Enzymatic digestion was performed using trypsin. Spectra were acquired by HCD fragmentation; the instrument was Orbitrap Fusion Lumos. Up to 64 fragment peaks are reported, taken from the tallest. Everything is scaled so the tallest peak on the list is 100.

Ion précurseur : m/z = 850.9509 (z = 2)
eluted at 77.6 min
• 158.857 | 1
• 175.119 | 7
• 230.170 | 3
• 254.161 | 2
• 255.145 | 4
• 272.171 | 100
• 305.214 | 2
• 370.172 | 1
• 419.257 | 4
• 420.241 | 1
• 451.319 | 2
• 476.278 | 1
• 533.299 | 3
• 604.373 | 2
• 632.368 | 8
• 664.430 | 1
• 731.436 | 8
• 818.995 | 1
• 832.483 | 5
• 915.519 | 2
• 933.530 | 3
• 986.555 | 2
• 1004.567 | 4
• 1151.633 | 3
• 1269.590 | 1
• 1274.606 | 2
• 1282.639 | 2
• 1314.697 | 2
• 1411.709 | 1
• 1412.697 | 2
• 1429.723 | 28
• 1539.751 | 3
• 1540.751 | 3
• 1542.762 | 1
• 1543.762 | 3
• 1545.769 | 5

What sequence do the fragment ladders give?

The neutral mass is 1699.887 Da for the 2+ precursor at m/z 850.9509.

Beginning at water plus a proton (19.018), read the y ions from the C-terminus:
y1 175.119: +156.101 = R
y2 272.171: +97.052 = P
y(n) 1282.639: +1010.468 = an unread stretch
How far from the last y ion to MH+? 418.26 = N with the terminal +304.21

b series, N-terminal end first, starting from the mass of a proton (1.007):
b1 419.257: +418.250 = N with the terminal +304.21
b2 476.278: +57.021 = G
b3 533.299: +57.021 = G
b4 632.368: +99.069 = V
b5 731.436: +99.068 = V
b6 832.483: +101.047 = T
b7 933.530: +101.047 = T
b8 1004.567: +71.037 = A
b9 1151.633: +147.066 = F
b10 1314.697: +163.064 = Y
b11 1429.723: +115.026 = D
Remainder from the last b ion to MH+ minus water: 253.16 = a gap that may be P + R (this step gives no order)

The peptide (tmtpro)-NGGVVTTAFYDPR is the match, with a theoretical mass of 1699.885 Da.

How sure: 99%
Fragment ions: y1 = 175.119; y2 = 272.171; y12 = 1282.639; b1 = 419.257; b2 = 476.278; b3 = 533.299; b4 = 632.368; b5 = 731.436; b6 = 832.483; b7 = 933.530; b8 = 1004.567; b9 = 1151.633; b10 = 1314.697; b11 = 1429.723; y2-H2O = 254.161; y2-NH3 = 255.145; y3-NH3 = 370.172; b7-H2O = 915.519; b8-H2O = 986.555; b11-H2O = 1411.709; b11-NH3 = 1412.697; a4 = 604.373; tag ion = 305.214